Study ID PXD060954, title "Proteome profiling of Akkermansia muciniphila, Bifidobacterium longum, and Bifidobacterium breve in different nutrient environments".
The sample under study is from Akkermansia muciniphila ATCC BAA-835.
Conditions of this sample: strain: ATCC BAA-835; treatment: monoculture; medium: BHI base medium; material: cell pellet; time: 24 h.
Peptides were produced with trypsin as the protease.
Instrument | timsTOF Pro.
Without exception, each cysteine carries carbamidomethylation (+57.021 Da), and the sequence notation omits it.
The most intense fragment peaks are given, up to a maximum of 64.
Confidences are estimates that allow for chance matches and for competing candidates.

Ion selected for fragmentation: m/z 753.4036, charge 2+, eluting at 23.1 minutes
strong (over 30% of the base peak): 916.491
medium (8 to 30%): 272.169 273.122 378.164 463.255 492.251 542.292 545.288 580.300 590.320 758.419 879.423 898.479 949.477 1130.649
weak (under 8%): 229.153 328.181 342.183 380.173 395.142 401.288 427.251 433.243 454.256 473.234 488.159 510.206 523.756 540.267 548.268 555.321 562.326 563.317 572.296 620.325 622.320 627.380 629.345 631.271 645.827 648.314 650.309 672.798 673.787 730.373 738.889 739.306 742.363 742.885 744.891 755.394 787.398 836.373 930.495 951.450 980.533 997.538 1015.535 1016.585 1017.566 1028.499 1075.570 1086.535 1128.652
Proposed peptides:
* VDYLVGTMIEIPR (0.90)
PTMs: none
Calculated mass: 1504.7960 Da
Bonds covered: 5 of 12
Species: Akkermansia muciniphila
Peaks accounted for: y8 at 916.491, b5 at 590.320, y6 at 758.419, b8 at 879.423, b3 at 378.164, y8-H2O at 898.479, y2 at 272.169, b4-H2O at 473.234, y5 at 627.380, internal YLVG at 433.243, y9-H2O at 997.538, y10 at 1128.652, parent-NH3++ at 744.891, b7-H2O at 730.373